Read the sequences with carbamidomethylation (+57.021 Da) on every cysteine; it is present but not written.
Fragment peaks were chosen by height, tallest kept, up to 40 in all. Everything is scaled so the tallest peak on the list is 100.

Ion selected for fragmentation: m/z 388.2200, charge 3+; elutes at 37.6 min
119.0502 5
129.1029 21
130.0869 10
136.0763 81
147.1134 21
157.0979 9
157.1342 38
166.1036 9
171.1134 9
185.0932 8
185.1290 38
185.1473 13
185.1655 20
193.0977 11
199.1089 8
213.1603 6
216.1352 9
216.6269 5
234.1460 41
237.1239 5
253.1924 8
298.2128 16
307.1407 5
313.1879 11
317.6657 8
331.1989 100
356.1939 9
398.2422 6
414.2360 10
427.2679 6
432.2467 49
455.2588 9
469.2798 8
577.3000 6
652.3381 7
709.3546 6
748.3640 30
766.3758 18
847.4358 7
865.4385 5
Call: LAIVGGGYTPSK (confident)
Monoisotopic mass: 1161.6394 Da | Precursor error: -1.0 ppm | Share of listed intensity explained: 88% | Organism: Homo sapiens | Residues whose order the peaks leave open: L1-A2, G7-Y8
Fragment assignments:
119.0502 5 [?]
129.1029 21 [y1-H2O]
130.0869 10 [y1-NH3]
136.0763 81 [Imm-Y]
147.1134 21 [y1]
157.0979 9 [y3-H2O²⁺]
157.1342 38 [a2]
166.1036 9 [y3²⁺]
171.1134 9 [TP-CO internal]
185.0932 8 [PS internal]
185.1290 38 [b2]
185.1473 13 [?]
185.1655 20 [IV-CO internal]
193.0977 11 [?]
199.1089 8 [TP internal]
213.1603 6 [IV internal]
216.1352 9 [y2-H2O]
216.6269 5 [y4²⁺]
234.1460 41 [y2]
237.1239 5 [?]
253.1924 8 [?]
298.2128 16 [b3]
307.1407 5 [?]
313.1879 11 [y3-H2O]
317.6657 8 [y6-H2O²⁺]
331.1989 100 [y3]
356.1939 9 [?]
398.2422 6 [?]
414.2360 10 [y4-H2O]
427.2679 6 [?]
432.2467 49 [y4]
455.2588 9 [?]
469.2798 8 [?]
577.3000 6 [y5-H2O]
652.3381 7 [y6]
709.3546 6 [y7]
748.3640 30 [y8-H2O]
766.3758 18 [y8]
847.4358 7 [y9-H2O]
865.4385 5 [y9]

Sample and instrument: Source species: Homo sapiens. Proteins were digested with trypsin. The technique used to fragment the peptides was HCD.